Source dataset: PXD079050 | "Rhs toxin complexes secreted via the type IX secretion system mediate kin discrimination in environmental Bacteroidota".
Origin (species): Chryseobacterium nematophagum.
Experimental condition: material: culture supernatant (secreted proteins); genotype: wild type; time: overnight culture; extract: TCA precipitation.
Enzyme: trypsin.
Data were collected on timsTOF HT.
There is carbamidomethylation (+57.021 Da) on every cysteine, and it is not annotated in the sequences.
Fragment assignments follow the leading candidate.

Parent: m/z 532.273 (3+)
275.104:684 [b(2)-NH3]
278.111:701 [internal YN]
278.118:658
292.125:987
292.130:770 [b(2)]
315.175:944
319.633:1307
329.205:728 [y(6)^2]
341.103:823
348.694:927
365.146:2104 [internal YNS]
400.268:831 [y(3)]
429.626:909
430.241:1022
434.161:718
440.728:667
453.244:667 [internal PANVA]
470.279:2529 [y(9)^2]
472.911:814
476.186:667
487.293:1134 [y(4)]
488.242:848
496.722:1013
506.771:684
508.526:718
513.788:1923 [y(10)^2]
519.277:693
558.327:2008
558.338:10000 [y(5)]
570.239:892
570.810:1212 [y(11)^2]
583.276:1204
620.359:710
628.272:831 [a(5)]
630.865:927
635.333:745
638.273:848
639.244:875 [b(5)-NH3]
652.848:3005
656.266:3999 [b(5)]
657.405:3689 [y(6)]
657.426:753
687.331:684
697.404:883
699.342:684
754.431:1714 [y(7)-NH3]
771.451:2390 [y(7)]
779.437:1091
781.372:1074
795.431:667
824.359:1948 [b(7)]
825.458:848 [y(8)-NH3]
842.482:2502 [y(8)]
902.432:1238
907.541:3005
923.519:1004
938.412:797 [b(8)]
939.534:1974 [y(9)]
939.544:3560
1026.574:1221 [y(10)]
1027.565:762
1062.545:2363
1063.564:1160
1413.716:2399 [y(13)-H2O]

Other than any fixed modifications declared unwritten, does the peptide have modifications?
No.

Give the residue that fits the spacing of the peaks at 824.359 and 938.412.
The spacing comes out at 114.053. That corresponds to asparagine (N), residue mass 114.043.

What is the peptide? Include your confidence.
YQYNSPANVASRPK
Match probability: 99%